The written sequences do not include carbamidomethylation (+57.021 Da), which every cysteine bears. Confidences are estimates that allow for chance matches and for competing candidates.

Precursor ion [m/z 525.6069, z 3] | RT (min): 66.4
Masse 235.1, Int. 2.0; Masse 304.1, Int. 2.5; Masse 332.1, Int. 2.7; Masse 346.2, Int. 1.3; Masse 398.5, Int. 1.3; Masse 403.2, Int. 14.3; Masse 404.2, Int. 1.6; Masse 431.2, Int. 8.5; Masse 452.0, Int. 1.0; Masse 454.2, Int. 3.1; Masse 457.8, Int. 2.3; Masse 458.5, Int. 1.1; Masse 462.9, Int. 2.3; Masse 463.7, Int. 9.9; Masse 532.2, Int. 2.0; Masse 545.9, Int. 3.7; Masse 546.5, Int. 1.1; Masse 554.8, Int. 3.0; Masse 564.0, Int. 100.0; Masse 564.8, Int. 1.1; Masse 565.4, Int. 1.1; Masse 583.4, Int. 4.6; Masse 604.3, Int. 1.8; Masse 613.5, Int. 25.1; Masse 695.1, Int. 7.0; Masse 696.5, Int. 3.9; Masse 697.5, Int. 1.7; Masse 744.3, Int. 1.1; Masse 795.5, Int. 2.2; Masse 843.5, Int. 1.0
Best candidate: EGYVTTEVLEGHLK
Est. probability: 0.99
Modified residues: none
Chemical formula: C70H111N17O24
Monoisotopic mass: 1573.7988 Da
Error: +0.1 ppm
Explained intensity: 81%
Bonds covered: 7 of 13
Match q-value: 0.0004
Protein: Thioredoxin (trxA, Q600Q8)
Observed mass: 1573.799 Da
Cleavage: one end was not made by the enzyme
Peaks accounted for: 332.1 b3-H2O; 431.2 b4-H2O or b8-H2O^2; 462.9 y8^2; 463.7 y12^3; 532.2 b5-H2O; 554.8 y10-H2O^2; 564.0 y10^2; 583.4 y5; 613.5 y11^2; 695.1 y12^2; 696.5 y6; 697.5 y6+i; 795.5 y7

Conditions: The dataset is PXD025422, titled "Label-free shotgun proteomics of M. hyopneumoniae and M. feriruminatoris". Organisms in this study: Mesomycoplasma hyopneumoniae 232 and Mycoplasma feriruminatoris. Washed cell pellets lysed in urea or SDS (FASP) buffer, reduced, alkylated, digested with Lys-C then trypsin, C18 desalted; nanoLC C18 120 min gradient on LTQ-Orbitrap Velos Pro, positive DDA top-20 CID. Sample conditions: strain: 232; material: cells; medium: Hayflick medium without glucose with 0.5% sodium pyruvate; time: 48 h growth. Cleavage enzyme: trypsin. Acquired on LTQ Orbitrap Velos with CID. Fragment tolerance: 0.5 m/z.